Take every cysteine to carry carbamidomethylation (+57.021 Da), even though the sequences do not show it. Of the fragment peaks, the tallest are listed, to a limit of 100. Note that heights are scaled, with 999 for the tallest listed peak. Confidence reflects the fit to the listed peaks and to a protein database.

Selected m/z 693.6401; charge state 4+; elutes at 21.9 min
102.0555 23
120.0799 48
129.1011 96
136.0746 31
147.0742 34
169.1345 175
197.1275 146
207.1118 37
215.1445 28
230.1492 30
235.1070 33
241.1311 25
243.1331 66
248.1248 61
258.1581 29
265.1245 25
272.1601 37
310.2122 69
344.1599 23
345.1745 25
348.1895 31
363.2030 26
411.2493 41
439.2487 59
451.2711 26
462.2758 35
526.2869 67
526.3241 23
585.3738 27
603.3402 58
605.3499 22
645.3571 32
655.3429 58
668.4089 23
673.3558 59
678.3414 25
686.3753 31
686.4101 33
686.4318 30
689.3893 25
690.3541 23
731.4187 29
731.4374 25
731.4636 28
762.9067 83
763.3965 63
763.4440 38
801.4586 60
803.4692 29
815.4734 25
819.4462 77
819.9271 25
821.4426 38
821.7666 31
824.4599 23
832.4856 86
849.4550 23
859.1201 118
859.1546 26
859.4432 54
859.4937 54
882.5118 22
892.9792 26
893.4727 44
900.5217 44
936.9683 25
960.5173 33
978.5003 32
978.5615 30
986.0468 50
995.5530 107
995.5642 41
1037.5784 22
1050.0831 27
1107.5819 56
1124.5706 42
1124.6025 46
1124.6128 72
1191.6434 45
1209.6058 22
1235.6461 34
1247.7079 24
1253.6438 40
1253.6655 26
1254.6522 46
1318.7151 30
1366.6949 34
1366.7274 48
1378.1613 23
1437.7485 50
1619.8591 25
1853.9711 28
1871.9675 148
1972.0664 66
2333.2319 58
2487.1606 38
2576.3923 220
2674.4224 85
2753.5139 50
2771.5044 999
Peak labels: 147.0742 is y1 | 248.1248 is y2 | 603.3402 is y5 | 731.4374 is y6 | 832.4856 is y7 | 995.5530 is y8 | 1124.6025 is y9 | 1253.6438 is y10 | 1366.7274 is y11 | 1437.7485 is y12 | 762.9067 is y13^2 | 819.4462 is y14^2 | 892.9792 is y15^2 | 1871.9675 is y16 | 986.0468 is y17^2 | 1050.0831 is y18^2 | 2333.2319 is y20 | 821.4426 is y21^3 | 859.1201 is y22^3 | 2674.4224 is y23 | 197.1275 is b2 | 310.2122 is b3 | 439.2487 is b4 | 526.2869 is b5 | 673.3558 is b6 | 801.4586 is b7 | 900.5217 is b8 | 1247.7079 is b11 | 824.4599 is b15^2 | 344.1599 is y3-H2O | 815.4734 is y7-NH3 | 978.5003 is y8-NH3 | 1107.5819 is y9-NH3 | 1235.6461 is y10-H2O | 1619.8591 is y14-H2O | 1853.9711 is y16-H2O | 655.3429 is b6-H2O | 882.5118 is b8-H2O | 1253.6655 is b22-H2O^2 | 169.1345 is a2 | 645.3571 is a6 | 689.3893 is precursor-NH3^4 | 2771.5044 is precursor | 207.1118 is internal SF-CO | 230.1492 is internal TK | 235.1070 is internal SF | 243.1331 is internal LE | 272.1601 is internal LSA | 348.1895 is internal SFL | 363.2030 is internal SFK | 462.2758 is internal SFKV | 102.0555 is imm(E) | 120.0799 is imm(F) | 136.0746 is imm(Y) | 763.3965 is y13^2+i | 821.7666 is y21^3+i | 859.4432 is y22^3+i | 893.4727 is y15^2+i | 1254.6522 is y10+i
ID: PVLESFKVSFLSALEEYTKKLNTQ
Confidence: 90%
Calculated monoisotopic mass: 2770.4793 Da
Precursor error: +18.7 ppm
Share of listed intensity explained: 72%
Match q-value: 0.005
From protein: Apolipoprotein A-I (APOA1, P02647)
Residues: 244-267
Stretches of unproven order: K20-N22

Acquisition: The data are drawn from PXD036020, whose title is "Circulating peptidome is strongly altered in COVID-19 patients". Sample organism: Homo sapiens. Plasma peptides enriched on QAE Sephadex A-25 anion exchange resin, eluted with 0.5% formic acid, heat-desorbed at 60 °C, C18 SPE desalted; reversed-phase C18 LC-MS/MS in positive ion mode. Conditions of this sample: material: citrate plasma; extract: peptides (anion exchange enrichment, C18 SPE); clinical group: severe COVID-19. These are peptides measured without any protease digest. Acquisition instrument: Q Exactive Plus.